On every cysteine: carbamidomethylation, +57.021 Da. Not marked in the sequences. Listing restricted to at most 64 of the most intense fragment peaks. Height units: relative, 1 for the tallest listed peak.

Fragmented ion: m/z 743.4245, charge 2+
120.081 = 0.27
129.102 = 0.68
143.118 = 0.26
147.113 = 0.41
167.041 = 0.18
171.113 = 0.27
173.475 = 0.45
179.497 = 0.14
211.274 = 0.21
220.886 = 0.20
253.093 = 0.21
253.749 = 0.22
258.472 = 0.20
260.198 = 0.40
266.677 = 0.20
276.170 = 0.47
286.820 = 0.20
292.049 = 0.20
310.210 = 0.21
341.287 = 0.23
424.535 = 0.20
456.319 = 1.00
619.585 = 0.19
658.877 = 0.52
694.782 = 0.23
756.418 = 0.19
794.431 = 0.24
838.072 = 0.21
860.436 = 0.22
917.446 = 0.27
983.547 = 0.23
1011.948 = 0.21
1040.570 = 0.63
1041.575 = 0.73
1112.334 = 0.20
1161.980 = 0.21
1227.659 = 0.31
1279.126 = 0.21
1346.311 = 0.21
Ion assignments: 456.319 -> y(4)+; 1041.575 -> y(10)+ isotope; 129.102 -> y(1)-H2O+; 1040.570 -> y(10)+; 147.113 -> y(1)+; 260.198 -> y(2)+; 171.113 -> b(2)+; 917.446 -> b(9)+; 120.081 -> imm F; 143.118 -> a(2)+; 983.547 -> y(9)+; 310.210 -> internal IPV
Possible sequences:
1. AVFKGGQDNIPVLK (confidence 0.99)
Chemical formula: C68H112N18O19; Bond coverage: 7 of 13; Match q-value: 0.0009; From protein: Sodium/potassium-transporting ATPase subunit alpha-3 (Atp1a3, Q6PIC6); Stretches of unproven order: A1-V2, F3-K4, G6-N9, P11-V12

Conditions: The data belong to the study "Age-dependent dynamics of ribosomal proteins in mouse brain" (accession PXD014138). Sampled organism(s): Mus musculus. Sample details: strain: CD-1 IGS. Proteolysis: trypsin. What were the spectra measured on? Orbitrap Fusion.